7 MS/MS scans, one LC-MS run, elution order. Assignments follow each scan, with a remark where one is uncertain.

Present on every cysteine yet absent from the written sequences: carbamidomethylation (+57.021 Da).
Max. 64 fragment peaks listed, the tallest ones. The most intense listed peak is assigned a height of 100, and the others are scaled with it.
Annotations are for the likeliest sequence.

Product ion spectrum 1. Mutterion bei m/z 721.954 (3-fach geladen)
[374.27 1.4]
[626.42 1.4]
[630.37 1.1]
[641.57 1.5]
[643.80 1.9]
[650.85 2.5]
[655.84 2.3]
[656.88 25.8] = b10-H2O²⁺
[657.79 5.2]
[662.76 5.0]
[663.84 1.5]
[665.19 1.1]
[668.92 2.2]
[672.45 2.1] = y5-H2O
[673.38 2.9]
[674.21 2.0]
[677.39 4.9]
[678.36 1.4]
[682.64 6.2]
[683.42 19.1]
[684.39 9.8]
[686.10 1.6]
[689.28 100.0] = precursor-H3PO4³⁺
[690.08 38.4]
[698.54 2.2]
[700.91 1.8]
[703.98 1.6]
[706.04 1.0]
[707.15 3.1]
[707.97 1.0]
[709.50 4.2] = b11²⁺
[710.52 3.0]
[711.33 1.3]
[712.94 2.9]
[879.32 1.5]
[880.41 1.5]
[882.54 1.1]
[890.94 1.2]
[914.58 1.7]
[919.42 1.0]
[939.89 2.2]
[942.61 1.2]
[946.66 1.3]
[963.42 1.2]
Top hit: THS(ph)REQSS(ph)QESGEETRR (10%); else THS(ph)REQSSQES(ph)GEETRR (10%); else THS(ph)REQS(ph)SQESGEETRR (10%); else THSREQS(ph)SQES(ph)GEETRR (10%)
The fragments leave the site open.
Precursor neutral mass: 2162.840 Da

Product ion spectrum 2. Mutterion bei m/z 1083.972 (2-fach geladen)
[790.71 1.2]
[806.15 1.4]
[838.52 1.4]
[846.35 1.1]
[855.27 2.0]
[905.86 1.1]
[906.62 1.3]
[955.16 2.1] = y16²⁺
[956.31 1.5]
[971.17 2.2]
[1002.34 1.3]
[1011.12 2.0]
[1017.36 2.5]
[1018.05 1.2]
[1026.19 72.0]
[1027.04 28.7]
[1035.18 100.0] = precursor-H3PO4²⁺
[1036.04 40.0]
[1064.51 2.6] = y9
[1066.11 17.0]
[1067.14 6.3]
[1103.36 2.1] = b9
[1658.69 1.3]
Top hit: EEAEEKEEEPEAEKS(ph)PVK (90%)
Taxon: Mus musculus; Precursor neutral mass: 2165.929 Da

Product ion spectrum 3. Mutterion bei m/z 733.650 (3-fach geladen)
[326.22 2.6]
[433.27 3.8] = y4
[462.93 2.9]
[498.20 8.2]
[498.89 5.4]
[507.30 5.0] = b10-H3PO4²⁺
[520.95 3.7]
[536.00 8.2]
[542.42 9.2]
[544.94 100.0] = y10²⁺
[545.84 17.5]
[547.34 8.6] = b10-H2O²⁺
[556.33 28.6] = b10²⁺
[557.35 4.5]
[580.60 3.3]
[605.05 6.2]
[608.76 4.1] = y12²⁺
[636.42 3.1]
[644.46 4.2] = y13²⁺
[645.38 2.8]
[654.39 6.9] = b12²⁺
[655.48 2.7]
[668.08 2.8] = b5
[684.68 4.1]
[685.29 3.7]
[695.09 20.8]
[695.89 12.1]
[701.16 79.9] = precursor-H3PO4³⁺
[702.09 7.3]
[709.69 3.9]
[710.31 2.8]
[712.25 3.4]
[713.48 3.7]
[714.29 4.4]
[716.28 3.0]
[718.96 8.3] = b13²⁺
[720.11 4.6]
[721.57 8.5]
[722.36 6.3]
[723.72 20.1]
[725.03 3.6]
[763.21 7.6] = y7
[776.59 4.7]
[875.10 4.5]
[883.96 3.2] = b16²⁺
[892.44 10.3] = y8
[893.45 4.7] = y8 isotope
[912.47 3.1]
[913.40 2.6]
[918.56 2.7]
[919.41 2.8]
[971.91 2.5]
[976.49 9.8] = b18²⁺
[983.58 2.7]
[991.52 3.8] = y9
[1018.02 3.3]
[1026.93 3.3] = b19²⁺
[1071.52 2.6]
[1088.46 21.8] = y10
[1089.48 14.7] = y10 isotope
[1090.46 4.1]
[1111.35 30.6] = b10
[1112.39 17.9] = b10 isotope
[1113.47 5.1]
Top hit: WAS(ph)SREDAGAPVEDSQGQTK (55%); else WASS(ph)REDAGAPVEDSQGQTK (40%)
The fragments leave the site open.
Taxon: Mus musculus; Precursor neutral mass: 2197.928 Da

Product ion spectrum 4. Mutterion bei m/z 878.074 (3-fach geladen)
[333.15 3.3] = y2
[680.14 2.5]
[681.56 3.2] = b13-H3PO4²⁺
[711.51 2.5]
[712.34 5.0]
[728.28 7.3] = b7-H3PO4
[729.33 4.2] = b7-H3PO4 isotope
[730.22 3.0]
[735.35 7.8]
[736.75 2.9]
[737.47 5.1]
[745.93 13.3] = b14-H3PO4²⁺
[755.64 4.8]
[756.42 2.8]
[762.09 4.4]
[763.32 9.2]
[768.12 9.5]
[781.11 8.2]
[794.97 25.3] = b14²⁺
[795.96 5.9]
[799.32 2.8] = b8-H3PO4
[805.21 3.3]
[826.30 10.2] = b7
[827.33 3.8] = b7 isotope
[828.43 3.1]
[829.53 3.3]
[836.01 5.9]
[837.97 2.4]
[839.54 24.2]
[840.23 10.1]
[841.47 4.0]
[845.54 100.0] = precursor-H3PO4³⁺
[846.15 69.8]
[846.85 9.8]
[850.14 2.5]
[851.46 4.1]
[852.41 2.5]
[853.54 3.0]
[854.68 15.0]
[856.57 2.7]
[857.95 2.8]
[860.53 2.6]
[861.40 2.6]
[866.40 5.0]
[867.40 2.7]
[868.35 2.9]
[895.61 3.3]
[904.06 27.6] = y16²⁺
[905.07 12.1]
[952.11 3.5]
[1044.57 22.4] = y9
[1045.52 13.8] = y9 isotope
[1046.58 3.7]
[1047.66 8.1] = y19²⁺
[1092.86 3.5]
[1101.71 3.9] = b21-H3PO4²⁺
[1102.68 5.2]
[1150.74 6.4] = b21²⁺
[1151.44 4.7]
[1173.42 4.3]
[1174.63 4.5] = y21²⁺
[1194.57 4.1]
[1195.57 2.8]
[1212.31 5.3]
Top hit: RQSS(ph)TADAPEAQHEPGITITEWK (45%); else RQS(ph)STADAPEAQHEPGITITEWK (35%); else RQSST(ph)ADAPEAQHEPGITITEWK (10%)
The fragments leave the site open.
Taxon: Mus musculus; Precursor neutral mass: 2631.200 Da

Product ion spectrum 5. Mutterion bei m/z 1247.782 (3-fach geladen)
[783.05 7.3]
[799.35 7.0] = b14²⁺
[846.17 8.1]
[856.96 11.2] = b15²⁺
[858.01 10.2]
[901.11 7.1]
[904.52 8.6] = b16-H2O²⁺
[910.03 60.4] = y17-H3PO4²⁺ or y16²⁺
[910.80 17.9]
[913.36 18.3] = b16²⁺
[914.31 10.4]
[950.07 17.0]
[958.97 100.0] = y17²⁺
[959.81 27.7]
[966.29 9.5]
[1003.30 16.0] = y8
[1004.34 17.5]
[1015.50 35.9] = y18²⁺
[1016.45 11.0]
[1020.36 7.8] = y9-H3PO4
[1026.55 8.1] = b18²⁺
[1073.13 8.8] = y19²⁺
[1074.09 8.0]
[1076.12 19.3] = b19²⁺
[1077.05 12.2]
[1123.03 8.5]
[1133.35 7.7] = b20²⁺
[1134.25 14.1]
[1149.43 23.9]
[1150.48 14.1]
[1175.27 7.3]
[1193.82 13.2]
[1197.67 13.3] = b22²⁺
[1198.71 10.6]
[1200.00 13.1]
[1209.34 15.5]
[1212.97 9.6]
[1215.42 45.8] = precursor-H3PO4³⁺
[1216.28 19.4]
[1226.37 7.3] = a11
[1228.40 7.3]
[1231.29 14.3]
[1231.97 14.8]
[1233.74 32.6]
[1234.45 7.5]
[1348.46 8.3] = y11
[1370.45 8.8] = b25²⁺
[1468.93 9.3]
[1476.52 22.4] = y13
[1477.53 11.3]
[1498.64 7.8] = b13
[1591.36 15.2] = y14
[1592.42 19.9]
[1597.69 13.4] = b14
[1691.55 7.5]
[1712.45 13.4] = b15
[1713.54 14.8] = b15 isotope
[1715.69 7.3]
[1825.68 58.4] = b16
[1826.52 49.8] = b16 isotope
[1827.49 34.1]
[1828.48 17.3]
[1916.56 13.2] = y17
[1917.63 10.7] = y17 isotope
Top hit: FSEM(ox)MDHMGGDEDVDLPEVDGADDDSQDS(ph)DDEK (30%); else FSEMMDHM(ox)GGDEDVDLPEVDGADDDSQDS(ph)DDEK (25%); else FSEMM(ox)DHMGGDEDVDLPEVDGADDDSQDS(ph)DDEK (25%); else FSEMM(ox)DHMGGDEDVDLPEVDGADDDS(ph)QDSDDEK (5%)
The fragments leave the site open.
Taxon: Mus musculus; Precursor neutral mass: 3740.324 Da

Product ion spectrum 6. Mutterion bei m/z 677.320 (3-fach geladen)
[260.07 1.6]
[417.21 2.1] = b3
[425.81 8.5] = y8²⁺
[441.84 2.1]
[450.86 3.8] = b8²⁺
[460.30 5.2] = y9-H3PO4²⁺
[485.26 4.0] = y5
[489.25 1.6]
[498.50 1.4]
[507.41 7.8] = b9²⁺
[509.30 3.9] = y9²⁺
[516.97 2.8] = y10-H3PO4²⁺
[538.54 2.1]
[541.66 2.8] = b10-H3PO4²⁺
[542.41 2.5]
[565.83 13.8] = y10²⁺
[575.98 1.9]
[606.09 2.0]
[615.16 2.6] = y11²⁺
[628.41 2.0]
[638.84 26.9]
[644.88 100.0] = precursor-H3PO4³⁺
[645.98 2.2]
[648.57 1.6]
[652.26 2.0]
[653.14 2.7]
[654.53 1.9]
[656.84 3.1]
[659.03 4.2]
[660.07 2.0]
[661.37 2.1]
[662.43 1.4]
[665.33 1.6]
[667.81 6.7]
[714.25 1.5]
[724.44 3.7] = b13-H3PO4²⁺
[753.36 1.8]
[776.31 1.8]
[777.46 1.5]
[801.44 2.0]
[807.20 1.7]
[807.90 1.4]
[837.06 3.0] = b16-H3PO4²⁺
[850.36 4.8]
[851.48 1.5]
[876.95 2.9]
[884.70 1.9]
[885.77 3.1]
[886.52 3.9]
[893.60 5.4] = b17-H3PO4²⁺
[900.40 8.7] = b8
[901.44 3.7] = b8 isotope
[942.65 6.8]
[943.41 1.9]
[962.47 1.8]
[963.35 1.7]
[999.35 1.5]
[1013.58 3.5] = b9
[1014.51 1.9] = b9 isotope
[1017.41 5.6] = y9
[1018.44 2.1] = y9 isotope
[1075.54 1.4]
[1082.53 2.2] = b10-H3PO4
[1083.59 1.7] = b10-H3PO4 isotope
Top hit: MERPSISVIS(ph)PTS(ph)PGALK (95%)
Taxon: Mus musculus; Precursor neutral mass: 2028.938 Da

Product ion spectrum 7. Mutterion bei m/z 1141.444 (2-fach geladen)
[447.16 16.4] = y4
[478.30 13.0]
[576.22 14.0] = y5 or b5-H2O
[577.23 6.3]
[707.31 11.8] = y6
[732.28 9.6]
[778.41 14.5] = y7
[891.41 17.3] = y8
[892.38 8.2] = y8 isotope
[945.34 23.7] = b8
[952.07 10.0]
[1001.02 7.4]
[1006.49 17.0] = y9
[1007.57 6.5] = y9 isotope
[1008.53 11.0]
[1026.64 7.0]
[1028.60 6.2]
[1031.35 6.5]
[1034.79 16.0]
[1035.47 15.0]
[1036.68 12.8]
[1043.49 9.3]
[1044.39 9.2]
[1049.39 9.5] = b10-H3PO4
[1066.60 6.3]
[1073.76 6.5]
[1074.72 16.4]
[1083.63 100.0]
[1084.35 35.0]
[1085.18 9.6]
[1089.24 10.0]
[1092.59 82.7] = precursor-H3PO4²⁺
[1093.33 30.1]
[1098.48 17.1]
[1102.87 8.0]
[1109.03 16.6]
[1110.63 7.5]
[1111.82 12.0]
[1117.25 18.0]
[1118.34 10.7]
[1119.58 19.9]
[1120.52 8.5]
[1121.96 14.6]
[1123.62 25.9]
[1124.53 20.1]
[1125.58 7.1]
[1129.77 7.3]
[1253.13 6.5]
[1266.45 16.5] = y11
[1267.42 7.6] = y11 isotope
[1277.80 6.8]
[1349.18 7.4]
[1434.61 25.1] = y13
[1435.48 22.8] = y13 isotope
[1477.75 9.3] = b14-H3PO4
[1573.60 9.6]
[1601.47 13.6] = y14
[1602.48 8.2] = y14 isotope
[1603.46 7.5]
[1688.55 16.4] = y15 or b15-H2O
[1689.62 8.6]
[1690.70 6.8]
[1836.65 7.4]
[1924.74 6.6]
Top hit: S(ph)PESLSS(ph)PAMEDLAMEWGGK (60%); else SPESLS(ph)S(ph)PAMEDLAMEWGGK (15%); else S(ph)PESLS(ph)SPAMEDLAMEWGGK (10%); else S(ph)PES(ph)LSSPAMEDLAMEWGGK (5%)
The fragments leave the site open.
Taxon: Mus musculus; Precursor neutral mass: 2280.873 Da

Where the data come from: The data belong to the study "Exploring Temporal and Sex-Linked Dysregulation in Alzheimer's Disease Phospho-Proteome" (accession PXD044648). The sample derives from Mus musculus. Global hippocampal phosphoproteome profiling of the 5XFAD familial Alzheimer's disease mouse model versus wild-type mice across three ages (three, six and nine months) with equal numbers of males and females. These runs belong to the nine-month time point. Recorded for this sample: material: hippocampus; time: 9 months of age; extract: TiO2-enriched phosphopeptides. Digested with trypsin. Tandem mass spectra were obtained on LTQ Orbitrap Elite by means of CID fragmentation. The fragment scans are low resolution (about ±0.5 m/z).